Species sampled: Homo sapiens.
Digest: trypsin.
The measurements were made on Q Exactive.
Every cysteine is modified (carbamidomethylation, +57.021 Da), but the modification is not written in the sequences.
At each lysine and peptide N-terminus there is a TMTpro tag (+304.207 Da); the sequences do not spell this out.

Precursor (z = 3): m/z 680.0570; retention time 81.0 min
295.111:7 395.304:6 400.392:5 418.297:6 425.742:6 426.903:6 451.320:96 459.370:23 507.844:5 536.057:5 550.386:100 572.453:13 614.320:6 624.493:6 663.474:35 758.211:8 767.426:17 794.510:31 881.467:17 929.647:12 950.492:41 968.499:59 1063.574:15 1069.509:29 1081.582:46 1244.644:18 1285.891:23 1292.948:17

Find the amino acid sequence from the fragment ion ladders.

Charge 3+ and m/z 680.0570 put the neutral mass of the precursor at 2037.149 Da.

y-ion series, C-terminus onward, starting at 19.018 (water plus a proton):
y1 451.320: +432.302 = K(+304.21)
y2 550.386: +99.066 = V
y3 663.474: +113.088 = L/I
y4 794.510: +131.036 = M
The whole peptide (MH+) lies 1243.65 above the last y ion, matching an open gap

For the b series, read from the N-terminus and start from a proton (1.007):
b1 418.297: +417.290 = L/I with the terminal +304.21
b(n) 767.426: +349.129 = a gap (could be W + Y, in either order)
b(n) 881.467: +114.041 = N
b(n) 968.499: +87.032 = S
b(n) 1081.582: +113.083 = L/I
b(n) 1244.644: +163.062 = Y

Result: L{349.129}NSLYMLVK, incomplete where a mass is shown. L is written for L/I.

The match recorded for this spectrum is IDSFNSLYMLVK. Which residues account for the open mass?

The gap of 349.129 is DSF, calculated 349.127.
The whole peptide comes to 2037.147 Da, against 2037.149 measured.

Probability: 99%
Ion assignments: 451.320: y_1, 550.386: y_2, 663.474: y_3, 794.510: y_4, 418.297: b_1, 767.426: b_4, 881.467: b_5, 968.499: b_6, 1081.582: b_7, 1244.644: b_8, 950.492: b_6-H2O, 1063.574: b_7-H2O, 295.111: internal YM